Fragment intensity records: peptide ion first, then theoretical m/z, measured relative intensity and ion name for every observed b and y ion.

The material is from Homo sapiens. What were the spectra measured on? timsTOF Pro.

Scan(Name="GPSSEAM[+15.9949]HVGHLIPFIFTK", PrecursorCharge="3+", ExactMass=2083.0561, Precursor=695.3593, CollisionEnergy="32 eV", peak_mz=[248.1605, 329.1456, 395.2289, 508.3130, 529.2253, 553.7378, 558.3342, 586.8450, 610.2798, 636.3792, 655.3813, 666.8219, 704.9086, 752.4341, 778.4263, 788.8824, 813.3196, 813.9449, 845.4245, 865.5182, 878.4662, 921.9822, 965.4982, 969.4825, 978.6023, 1115.6611, 1332.6365], intensity=[52.2, 28.6, 39.4, 42.4, 61.1, 47.8, 42.8, 78.3, 52.7, 50.7, 30.5, 89.2, 59.1, 28.6, 55.2, 44.3, 27.1, 100.0, 50.2, 24.6, 33.5, 25.1, 74.4, 11.3, 41.4, 31.0, 21.2], annotation=["y2", "b4", "y3", "y4", "b6", "b11++", "y9++", "y10++", "b12++", "y11++", "y5", "b13++", "y12++", "y6", "y13++", "b15++", "b8", "y14++", "b16++", "y7", "y15++", "y16++", "y17++", "b18++", "y8", "y9", "b13"])

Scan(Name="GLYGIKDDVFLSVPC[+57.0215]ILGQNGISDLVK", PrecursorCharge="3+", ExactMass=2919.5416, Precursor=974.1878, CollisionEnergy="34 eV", peak_mz=[246.1812, 334.1761, 359.2653, 391.1976, 474.2922, 481.2531, 487.2693, 504.2816, 515.7800, 554.7873, 561.3243, 572.3220, 611.3293, 628.8641, 632.3766, 654.8453, 674.4083, 704.3796, 708.8794, 731.4298, 747.4036, 752.9059, 757.4058, 806.9400, 832.9213, 845.4727, 850.4560, 862.4305, 889.4633, 906.9980, 946.0053, 961.4989, 973.5313, 974.5161, 980.5322, 1030.0664, 1030.5527, 1038.5454, 1095.5668, 1108.5674, 1124.0775, 1143.6368, 1180.6196, 1209.1409, 1221.6514, 1224.1356, 1256.7208, 1281.6490, 1308.6835, 1338.1910, 1387.7253, 1407.7518, 1513.8043], intensity=[14.4, 9.7, 2.0, 13.4, 11.4, 10.0, 14.3, 20.7, 13.2, 22.8, 21.8, 12.1, 17.8, 10.4, 5.4, 31.6, 10.0, 14.9, 5.8, 23.6, 3.7, 14.9, 100.0, 16.1, 14.6, 11.1, 9.3, 6.0, 34.4, 9.8, 32.2, 14.4, 16.2, 68.2, 2.8, 7.5, 44.5, 10.7, 5.4, 4.8, 5.2, 6.9, 7.4, 4.9, 6.5, 5.4, 10.4, 1.8, 5.6, 3.6, 6.9, 9.6, 8.8], annotation=["y2", "b3", "y3", "b4", "y4", "b9++", "y9++", "b5", "y10++", "b10++", "y5", "y11++", "b11++", "y12++", "b6", "b12++", "y6", "b13++", "y13++", "y7", "b7", "b14++", "y14++", "y15++", "b15++", "y8", "y16++", "b8", "b16++", "y17++", "b17++", "b9", "y9", "b18++", "y18++", "y19++", "y10", "b19++", "b20++", "b10", "b21++", "y11", "b22++", "y22++", "b11", "b23++", "y12", "b24++", "b12", "b25++", "b26++", "b13", "y14"])

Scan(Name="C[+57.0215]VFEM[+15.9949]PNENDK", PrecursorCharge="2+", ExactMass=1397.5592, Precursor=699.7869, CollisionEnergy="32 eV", peak_mz=[260.1064, 262.1397, 376.1827, 407.1747, 505.2253, 536.2173, 619.2682, 683.2527, 716.3210, 863.3564, 992.3989, 1023.3911, 1139.4674], intensity=[92.4, 58.1, 45.5, 89.4, 23.2, 41.4, 41.4, 22.7, 100.0, 32.3, 50.0, 14.6, 63.1], annotation=["b2", "y2", "y3", "b3", "y4", "b4", "y5", "b5", "y6", "y7", "y8", "b8", "y9"])